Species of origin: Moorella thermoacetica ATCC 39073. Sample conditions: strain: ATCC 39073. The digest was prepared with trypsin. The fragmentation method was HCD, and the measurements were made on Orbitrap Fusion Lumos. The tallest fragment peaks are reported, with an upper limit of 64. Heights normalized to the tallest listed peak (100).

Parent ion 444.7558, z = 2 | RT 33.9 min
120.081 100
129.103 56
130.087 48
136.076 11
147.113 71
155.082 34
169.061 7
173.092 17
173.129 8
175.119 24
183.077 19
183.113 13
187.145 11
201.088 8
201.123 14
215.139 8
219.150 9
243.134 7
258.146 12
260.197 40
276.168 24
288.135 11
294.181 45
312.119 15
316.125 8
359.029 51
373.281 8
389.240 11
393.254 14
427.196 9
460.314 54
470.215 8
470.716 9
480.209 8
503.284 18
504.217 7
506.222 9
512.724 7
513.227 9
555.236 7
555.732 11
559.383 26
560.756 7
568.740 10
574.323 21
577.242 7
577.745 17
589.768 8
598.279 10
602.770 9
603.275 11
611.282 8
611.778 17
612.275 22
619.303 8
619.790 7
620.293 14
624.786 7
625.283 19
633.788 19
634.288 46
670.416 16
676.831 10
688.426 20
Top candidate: EAEVSILK [secure, 99%]
Error: +0.7 ppm
Share of listed intensity explained: 33%
Backbone bonds with an ion: 6 of 7
Neutral mass: 887.497 Da
Residues whose order the peaks leave open: E1-A2
What each peak is:
120.081 100 ?
129.103 56 y1-H2O
130.087 48 y1-NH3
136.076 11 ?
147.113 71 y1
155.082 34 ?
169.061 7 ?
173.092 17 a2
173.129 8 ?
175.119 24 ?
183.077 19 b2-H2O
183.113 13 ?
187.145 11 ?
201.088 8 b2
201.123 14 ?
215.139 8 ?
219.150 9 ?
243.134 7 ?
258.146 12 ?
260.197 40 y2
276.168 24 ?
288.135 11 ?
294.181 45 ?
312.119 15 b3-H2O
316.125 8 ?
359.029 51 ?
373.281 8 y3
389.240 11 ?
393.254 14 ?
427.196 9 ?
460.314 54 y4
470.215 8 ?
470.716 9 ?
480.209 8 ?
503.284 18 ?
504.217 7 ?
506.222 9 ?
512.724 7 ?
513.227 9 ?
555.236 7 ?
555.732 11 ?
559.383 26 y5
560.756 7 ?
568.740 10 ?
574.323 21 ?
577.242 7 ?
577.745 17 ?
589.768 8 ?
598.279 10 ?
602.770 9 ?
603.275 11 ?
611.282 8 ?
611.778 17 ?
612.275 22 ?
619.303 8 ?
619.790 7 ?
620.293 14 ?
624.786 7 ?
625.283 19 ?
633.788 19 ?
634.288 46 ?
670.416 16 y6-H2O
676.831 10 ?
688.426 20 y6